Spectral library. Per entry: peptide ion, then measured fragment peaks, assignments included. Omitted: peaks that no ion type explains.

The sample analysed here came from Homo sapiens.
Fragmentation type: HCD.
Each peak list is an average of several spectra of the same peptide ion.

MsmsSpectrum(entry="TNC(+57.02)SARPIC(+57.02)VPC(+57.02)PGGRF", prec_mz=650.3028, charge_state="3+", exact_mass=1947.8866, mz=[120.081,133.043,183.150,188.104,198.088,199.072,211.144,216.098,230.096,258.091,267.146,337.141,345.654,371.176,376.129,395.688,436.230,450.723,475.207,516.258,517.254,521.732,522.225,530.738,533.284,580.271,673.271,690.301,693.315,708.357,708.858,743.878,773.342,787.392,787.893,790.368,867.407,872.441,883.415,889.439,900.439,924.430,1043.445,1049.468,1060.469,1131.544,1142.512,1159.535,1259.604], intensity=[3,12,3,3,2,4,2,18,9,14,4,2,2,3,5,19,2,3,3,7,2,2,5,14,56,3,3,7,11,2,2,7,4,21,23,100,45,2,4,5,6,4,3,2,10,13,2,10,2], assignment=["immonium F","immonium C(cam)","int PI-CO","a2","b2-H2O","b2-NH3","int PI","b2","int PC(+57.02)-CO","int PC(+57.02)","y5^2","b6-NH3^2","b6^2","int PIC(+57.02)","b3","y7^2","y4","b8^2","int C(+57.02)SAR","y5-NH3","y5-NH3 iso1","b9-H2O^2","b9-NH3^2","b9^2","y5","b10^2","b6-NH3","b6","y6","y12^2","y12^2 iso1","y13^2","y7-NH3","y14^2","y14^2 iso1","y7","y15^2","a8","b8-NH3","y8","b8","y16^2","b9-NH3","y9","b9","a10","b10-NH3","b10","y11"])
Certainty: secure